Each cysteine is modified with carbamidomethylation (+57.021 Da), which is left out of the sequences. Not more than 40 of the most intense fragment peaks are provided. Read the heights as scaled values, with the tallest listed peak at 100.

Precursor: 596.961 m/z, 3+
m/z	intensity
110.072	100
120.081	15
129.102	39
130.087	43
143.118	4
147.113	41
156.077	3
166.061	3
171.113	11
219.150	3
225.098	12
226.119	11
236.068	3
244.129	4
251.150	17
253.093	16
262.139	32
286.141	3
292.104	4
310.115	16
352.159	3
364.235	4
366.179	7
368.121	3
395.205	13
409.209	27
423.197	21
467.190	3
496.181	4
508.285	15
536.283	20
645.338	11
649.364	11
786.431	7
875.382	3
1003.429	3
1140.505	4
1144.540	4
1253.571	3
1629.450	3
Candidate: LGDHLIHQDDHVFN(deam)K
Reliability: secure
Modified residues: deamidation on N14; Formula: C79H117N23O25; Precursor neutral mass: 1787.861 Da
Annotated peaks:
mz,ion
147.113,y1 +K
262.139,y2 +N(deam)
409.209,y3 +F
508.285,y4 +V
645.338,y5 +H
875.382,y7 +DD
1140.505,y9 +HQ
1253.571,y10 +I
171.113,b2 +LG
286.141,b3 +D
423.197,b4 +H
536.283,b5 +L
649.364,b6 +I
786.431,b7 +H
1144.540,b10 +QDD
129.102,y1-H2O
130.087,y1-NH3
244.129,y2-H2O
143.118,a2
395.205,a4
225.098,internal DH-CO
251.150,internal HL
253.093,internal DH
310.115,internal GDH
352.159,internal DHV
364.235,internal HLI
366.179,internal DHL
368.121,internal DDH
467.190,internal DDHV
496.181,internal HQDD
110.072,Imm-H
120.081,Imm-F

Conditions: The proteins were cleaved with trypsin. Acquired on Q Exactive.